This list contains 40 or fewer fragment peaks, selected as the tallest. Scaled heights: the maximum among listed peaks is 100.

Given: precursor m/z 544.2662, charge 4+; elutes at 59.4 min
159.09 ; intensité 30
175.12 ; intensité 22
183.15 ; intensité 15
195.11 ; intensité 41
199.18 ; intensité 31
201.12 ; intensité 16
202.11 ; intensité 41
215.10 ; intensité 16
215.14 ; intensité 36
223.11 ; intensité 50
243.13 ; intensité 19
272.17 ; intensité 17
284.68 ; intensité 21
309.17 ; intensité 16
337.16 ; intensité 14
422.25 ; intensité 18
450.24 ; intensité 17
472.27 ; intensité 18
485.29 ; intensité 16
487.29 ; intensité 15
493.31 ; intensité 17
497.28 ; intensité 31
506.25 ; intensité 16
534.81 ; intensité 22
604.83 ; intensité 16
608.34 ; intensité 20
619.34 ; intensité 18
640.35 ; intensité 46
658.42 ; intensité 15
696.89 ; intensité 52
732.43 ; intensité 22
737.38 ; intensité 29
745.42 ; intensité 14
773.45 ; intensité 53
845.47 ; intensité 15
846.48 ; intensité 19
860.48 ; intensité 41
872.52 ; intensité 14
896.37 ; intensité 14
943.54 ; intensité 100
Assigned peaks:
- imm W, 159.09
- y2-NH3, 201.12
- a2, 215.14
- b2, 243.13
- y4, 493.31
- y5, 608.34
- y6, 737.38
Proposed peptides:
#1 IEWLESHQDADIEDFKAK [0.60]

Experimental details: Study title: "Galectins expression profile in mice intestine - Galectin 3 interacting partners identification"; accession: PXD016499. Taxonomy: Mus musculus. Experimental condition: strain: C57BL/6; material: jejunum enterocytes. The protease used was trypsin. Fragmented by HCD.